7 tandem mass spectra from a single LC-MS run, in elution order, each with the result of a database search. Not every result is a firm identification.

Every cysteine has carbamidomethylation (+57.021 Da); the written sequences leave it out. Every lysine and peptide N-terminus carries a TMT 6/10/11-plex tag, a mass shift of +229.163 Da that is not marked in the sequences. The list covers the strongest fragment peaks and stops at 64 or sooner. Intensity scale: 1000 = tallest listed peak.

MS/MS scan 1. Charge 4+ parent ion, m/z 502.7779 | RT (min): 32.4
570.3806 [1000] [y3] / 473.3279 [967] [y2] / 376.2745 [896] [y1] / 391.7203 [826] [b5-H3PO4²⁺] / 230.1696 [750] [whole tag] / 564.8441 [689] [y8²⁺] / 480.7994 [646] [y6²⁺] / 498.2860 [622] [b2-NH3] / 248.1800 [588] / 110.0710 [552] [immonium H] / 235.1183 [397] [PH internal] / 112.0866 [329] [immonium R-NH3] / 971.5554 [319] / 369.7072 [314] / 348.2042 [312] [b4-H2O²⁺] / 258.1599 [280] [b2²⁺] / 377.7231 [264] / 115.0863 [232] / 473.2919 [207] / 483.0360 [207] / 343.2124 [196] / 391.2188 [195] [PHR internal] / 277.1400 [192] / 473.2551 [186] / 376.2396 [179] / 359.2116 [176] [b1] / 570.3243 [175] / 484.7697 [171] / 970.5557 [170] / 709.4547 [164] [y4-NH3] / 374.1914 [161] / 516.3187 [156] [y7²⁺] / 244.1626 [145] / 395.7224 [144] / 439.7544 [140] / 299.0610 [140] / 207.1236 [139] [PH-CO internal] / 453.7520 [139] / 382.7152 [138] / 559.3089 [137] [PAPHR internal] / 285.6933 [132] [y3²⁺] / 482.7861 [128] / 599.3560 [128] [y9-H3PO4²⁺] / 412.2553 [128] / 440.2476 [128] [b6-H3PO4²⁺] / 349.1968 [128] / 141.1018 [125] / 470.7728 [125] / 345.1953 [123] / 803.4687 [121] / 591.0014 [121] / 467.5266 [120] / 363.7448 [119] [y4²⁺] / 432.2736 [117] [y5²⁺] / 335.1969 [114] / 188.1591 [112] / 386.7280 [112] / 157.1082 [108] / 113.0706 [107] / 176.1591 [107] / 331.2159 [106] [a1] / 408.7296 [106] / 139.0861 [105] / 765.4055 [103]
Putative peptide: ERPTS(+79.97)PAPHRPPK
Probability correct: 0.90
Other candidates: ERPT(+79.97)SPAPHRPPK [0.10]
Same sequence; the site is what is uncertain.
Theoretical neutral mass: 2007.0821 Da

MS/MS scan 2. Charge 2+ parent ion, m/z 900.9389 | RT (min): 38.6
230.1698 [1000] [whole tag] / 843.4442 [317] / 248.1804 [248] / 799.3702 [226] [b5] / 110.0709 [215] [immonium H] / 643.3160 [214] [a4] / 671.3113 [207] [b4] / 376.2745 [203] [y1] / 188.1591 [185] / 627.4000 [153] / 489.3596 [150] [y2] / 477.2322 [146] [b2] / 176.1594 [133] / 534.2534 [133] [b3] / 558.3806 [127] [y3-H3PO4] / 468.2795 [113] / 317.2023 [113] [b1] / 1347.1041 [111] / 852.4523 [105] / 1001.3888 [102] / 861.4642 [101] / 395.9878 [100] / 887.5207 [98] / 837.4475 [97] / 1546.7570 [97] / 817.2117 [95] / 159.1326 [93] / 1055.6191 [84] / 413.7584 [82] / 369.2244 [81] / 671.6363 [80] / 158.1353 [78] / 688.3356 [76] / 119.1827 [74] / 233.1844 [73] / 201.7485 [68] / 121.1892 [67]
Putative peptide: SCGHQTSASS(+79.97)LK
Probability correct: 0.85
Other candidates: SCGHQTS(+79.97)ASSLK [0.05]; SCGHQTSAS(+79.97)SLK [0.05]
Same sequence; the site is what is uncertain.
Theoretical neutral mass: 1799.8643 Da

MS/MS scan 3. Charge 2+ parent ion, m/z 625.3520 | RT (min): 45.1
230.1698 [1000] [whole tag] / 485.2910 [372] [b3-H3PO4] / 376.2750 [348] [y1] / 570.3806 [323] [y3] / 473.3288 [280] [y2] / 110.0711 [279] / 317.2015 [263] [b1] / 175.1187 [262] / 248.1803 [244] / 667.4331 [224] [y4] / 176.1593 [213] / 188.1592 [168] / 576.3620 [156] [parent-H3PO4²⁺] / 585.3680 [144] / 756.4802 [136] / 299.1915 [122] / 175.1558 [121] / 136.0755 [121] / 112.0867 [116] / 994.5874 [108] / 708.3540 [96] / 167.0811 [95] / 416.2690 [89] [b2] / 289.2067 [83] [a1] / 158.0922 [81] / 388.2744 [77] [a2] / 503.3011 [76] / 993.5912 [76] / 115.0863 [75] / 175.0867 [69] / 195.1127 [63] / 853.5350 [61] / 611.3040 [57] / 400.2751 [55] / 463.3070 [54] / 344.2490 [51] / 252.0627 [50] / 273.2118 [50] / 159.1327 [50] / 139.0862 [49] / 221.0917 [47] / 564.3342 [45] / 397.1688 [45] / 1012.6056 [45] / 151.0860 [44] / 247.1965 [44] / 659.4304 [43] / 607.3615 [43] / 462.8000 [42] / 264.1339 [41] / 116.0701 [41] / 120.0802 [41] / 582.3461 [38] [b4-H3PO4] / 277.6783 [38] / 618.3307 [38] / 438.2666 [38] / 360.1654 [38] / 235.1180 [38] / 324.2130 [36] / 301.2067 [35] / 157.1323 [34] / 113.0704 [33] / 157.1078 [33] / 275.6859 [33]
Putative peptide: SVS(+79.97)PPPK
Probability correct: 0.95
Other candidates: S(+79.97)VSPPPK [0.05]
Same sequence; the site is what is uncertain.
Theoretical neutral mass: 1248.6885 Da

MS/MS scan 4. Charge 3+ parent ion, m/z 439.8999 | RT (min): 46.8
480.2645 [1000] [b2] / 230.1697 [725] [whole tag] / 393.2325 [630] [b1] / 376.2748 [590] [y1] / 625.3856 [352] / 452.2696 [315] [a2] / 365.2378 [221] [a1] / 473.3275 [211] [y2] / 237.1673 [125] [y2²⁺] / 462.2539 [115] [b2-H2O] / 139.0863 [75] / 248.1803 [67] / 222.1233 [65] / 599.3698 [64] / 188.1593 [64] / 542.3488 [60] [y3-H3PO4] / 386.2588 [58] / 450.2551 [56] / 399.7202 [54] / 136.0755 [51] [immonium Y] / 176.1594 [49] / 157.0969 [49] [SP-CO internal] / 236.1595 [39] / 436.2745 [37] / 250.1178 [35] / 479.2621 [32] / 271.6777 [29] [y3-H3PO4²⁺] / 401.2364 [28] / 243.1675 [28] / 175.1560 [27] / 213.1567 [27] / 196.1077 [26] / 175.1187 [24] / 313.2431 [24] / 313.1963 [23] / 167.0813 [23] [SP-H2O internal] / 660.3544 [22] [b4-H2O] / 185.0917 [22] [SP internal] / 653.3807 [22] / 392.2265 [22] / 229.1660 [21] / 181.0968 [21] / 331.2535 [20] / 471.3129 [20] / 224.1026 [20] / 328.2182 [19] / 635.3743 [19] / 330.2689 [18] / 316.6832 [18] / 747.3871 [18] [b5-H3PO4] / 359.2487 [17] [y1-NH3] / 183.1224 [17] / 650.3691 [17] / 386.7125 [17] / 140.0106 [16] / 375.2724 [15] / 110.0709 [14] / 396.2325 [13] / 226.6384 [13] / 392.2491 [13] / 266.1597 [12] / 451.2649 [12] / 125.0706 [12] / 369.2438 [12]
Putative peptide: YSPTS(+79.97)PK
Probability correct: 0.98
Theoretical neutral mass: 1316.6783 Da

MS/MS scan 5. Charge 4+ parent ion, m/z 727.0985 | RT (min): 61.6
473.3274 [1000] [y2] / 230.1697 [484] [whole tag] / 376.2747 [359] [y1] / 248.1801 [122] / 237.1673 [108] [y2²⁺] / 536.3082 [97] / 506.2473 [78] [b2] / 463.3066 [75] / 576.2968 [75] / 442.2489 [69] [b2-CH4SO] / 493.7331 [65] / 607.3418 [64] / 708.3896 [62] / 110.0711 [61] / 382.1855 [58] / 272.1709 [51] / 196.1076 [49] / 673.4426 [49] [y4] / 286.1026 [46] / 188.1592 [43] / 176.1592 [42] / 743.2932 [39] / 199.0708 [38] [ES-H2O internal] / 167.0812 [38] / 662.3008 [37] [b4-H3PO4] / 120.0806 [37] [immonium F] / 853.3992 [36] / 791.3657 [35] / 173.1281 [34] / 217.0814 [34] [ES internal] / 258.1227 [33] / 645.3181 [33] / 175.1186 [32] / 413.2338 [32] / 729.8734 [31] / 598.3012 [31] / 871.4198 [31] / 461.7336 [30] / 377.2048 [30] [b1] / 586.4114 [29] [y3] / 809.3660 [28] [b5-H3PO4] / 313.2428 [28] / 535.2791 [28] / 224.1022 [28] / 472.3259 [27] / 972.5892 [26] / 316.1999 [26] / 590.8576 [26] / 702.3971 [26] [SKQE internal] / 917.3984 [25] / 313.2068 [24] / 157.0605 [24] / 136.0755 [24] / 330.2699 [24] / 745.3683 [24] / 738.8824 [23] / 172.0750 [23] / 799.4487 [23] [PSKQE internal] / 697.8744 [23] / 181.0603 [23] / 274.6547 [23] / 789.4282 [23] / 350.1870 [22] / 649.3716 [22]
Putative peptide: M(+15.99)ES(+79.97)SFGS(+79.97)PSKQESSESLPK
Probability correct: 0.15
Other candidates: M(+15.99)ESS(+79.97)FGS(+79.97)PSKQESSESLPK [0.15]; M(+15.99)ESSFGS(+79.97)PSKQES(+79.97)SESLPK [0.10]; M(+15.99)ESSFGS(+79.97)PS(+79.97)KQESSESLPK [0.05]
Same sequence; the site is what is uncertain.

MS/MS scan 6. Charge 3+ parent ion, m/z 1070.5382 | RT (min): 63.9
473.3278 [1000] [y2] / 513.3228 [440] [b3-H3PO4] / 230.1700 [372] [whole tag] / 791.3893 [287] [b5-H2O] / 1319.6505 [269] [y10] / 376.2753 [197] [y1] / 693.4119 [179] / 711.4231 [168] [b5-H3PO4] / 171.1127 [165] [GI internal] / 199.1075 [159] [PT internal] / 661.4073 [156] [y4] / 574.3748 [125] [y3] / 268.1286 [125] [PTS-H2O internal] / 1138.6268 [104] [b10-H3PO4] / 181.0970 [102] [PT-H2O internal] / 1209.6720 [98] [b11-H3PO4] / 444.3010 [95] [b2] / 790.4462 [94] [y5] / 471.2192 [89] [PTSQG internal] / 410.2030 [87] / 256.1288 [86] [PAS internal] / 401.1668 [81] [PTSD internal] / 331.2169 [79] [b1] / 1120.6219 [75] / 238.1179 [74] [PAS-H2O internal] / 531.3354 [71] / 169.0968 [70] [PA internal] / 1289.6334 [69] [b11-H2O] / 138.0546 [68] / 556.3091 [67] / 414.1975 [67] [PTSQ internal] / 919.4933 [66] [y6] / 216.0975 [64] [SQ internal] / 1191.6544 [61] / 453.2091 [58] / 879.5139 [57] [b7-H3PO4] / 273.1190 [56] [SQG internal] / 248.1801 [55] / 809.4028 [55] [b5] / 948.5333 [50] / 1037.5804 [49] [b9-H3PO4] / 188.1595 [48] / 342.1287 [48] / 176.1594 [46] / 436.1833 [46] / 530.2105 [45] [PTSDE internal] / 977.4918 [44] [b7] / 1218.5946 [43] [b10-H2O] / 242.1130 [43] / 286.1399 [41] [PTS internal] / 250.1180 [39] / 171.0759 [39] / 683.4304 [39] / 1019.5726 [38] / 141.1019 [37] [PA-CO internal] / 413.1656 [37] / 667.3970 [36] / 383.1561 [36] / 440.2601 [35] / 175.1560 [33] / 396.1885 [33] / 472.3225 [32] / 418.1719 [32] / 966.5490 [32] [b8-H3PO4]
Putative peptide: TLS(+79.97)PTPASATAPTSQGIPTSDEESTPK
Probability correct: 0.75
Other candidates: TLSPT(+79.97)PASATAPTSQGIPTSDEESTPK [0.25]
Same sequence; the site is what is uncertain.

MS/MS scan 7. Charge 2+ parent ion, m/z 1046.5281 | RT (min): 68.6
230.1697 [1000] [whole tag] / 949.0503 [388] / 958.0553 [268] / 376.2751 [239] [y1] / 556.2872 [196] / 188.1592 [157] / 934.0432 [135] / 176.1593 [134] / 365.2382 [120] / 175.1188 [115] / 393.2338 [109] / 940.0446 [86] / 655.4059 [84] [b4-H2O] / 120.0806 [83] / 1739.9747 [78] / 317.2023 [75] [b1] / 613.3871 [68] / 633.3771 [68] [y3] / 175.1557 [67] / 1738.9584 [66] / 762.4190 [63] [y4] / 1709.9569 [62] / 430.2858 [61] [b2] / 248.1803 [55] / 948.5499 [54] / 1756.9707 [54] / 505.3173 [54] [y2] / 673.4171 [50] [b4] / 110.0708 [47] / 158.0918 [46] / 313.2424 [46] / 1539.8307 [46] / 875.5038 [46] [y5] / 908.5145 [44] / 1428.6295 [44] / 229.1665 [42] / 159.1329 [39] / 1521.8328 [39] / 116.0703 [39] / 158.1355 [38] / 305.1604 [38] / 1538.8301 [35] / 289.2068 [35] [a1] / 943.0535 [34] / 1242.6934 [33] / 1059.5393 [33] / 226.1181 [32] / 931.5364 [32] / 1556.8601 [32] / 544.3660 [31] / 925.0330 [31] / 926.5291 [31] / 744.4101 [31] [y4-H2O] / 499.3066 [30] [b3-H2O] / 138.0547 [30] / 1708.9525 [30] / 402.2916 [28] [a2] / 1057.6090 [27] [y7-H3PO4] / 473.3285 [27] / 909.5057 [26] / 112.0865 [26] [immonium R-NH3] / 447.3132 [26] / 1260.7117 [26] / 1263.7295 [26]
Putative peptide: SLSRPS(+79.97)S(+79.97)LIEQEK
Probability correct: 0.85
Other candidates: SLS(+79.97)RPSS(+79.97)LIEQEK [0.10]
Same sequence; the site is what is uncertain.
Theoretical neutral mass: 2091.0420 Da

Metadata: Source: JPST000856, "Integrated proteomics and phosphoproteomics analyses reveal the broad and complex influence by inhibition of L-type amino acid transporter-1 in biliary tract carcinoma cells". Source organism: Homo sapiens. Recorded for this sample: strain: KKU-100; material: biliary tract cancer cells; extract: IMAC phosphopeptide enrichment. The digestion used trypsin. The experiment used Q Exactive as its mass spectrometer.